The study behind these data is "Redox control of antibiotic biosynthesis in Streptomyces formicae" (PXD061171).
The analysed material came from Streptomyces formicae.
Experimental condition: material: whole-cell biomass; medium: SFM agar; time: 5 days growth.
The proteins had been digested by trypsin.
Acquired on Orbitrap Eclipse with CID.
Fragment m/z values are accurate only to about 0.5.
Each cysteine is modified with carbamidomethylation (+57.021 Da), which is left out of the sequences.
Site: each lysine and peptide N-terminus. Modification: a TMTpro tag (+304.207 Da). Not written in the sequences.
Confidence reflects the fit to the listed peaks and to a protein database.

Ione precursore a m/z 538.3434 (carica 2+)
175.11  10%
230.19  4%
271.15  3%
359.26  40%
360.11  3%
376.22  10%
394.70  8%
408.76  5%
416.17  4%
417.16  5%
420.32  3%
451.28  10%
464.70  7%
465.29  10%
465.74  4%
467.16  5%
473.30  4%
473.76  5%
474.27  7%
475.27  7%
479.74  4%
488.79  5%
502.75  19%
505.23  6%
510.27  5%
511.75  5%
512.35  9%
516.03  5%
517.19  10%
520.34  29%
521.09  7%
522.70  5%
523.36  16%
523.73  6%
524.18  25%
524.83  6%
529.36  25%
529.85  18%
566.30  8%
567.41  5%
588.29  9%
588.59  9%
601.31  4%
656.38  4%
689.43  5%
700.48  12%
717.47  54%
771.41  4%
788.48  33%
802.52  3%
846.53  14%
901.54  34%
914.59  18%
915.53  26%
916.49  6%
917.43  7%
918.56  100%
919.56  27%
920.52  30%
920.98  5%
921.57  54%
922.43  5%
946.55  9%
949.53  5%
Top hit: AVLEALR, probability 50% or AVIEAIR, probability 50%
Precursor neutral mass: 1074.672 Da
Annotated peaks, assuming the first:
175.11	y1
271.15	y2-NH3
359.26	y3
360.11	y3 isotope
376.22	b1
475.27	b2
529.36	p-H2O++
588.59	b3
601.31	y5
689.43	a4
700.48	y6
717.47	b4
788.48	b5
901.54	b6